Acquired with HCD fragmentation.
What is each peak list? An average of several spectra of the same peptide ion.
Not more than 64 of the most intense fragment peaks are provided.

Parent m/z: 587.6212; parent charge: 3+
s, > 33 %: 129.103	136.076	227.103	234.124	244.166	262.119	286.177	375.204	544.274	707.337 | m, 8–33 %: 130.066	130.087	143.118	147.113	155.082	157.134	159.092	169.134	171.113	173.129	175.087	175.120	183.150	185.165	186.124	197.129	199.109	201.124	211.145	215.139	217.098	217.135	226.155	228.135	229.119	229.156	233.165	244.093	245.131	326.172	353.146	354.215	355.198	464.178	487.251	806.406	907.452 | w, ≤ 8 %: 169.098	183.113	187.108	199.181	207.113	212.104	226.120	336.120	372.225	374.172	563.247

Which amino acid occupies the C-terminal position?
That is lysine (K).

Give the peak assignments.
y1-H2O	129.10
y1-NH3	130.09
immonium Y	136.08
y1	147.11
internal TV-CO	173.13
internal TV-H2O	183.11
internal TV	201.12
internal QP	226.12
y2-H2O	226.16
a2	234.12
internal DQ	244.09
y2	244.17
b2	262.12
internal YGD	336.12
y3-H2O	354.22
y3-NH3	355.20
y3	372.23
b3	375.20
internal YGDQ	464.18
y4	487.25
y5	544.27
y6	707.34
y7	806.41
y8	907.45

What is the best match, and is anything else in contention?
NFIFSSSATVYGDQPK
Assignment confidence: high, 99%